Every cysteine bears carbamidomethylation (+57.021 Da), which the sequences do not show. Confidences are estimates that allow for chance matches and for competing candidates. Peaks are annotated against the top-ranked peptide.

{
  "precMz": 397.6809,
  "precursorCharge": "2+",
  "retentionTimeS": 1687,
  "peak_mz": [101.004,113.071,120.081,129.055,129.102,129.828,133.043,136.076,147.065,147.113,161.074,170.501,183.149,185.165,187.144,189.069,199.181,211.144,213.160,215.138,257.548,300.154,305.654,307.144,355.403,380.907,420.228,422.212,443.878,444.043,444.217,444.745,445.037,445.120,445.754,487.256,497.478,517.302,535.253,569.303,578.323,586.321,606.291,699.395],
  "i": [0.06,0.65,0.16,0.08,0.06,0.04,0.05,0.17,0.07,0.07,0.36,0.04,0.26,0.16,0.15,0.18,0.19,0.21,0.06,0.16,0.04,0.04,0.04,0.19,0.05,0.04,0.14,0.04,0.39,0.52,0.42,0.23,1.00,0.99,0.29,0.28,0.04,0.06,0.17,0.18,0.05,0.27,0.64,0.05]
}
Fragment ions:
  147.113 y1
  307.144 y2
  420.228 y3
  535.253 y4
  606.291 y5
  189.069 b2
  129.102 y1-H2O
  161.074 a2
  133.043 imm C(cam)
Match: GMADICK
Reliability: 98%
Elemental formula: C31H55N9O11S2
Monoisotopic mass: 793.3462 Da
Matched intensity: 20%
Bond coverage: 5 of 6
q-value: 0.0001
Neutral mass: 793.347 Da
Termini: one end was not made by the enzyme
Order not fixed by the main ion series: G1-M2

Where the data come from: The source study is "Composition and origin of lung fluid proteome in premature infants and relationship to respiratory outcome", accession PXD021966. Derived from Homo sapiens. Sample details: material: tracheal aspirate; clinical group: intubated premature infant with lung injury. The proteins had been digested by trypsin. How were the spectra acquired? On Q Exactive, using HCD.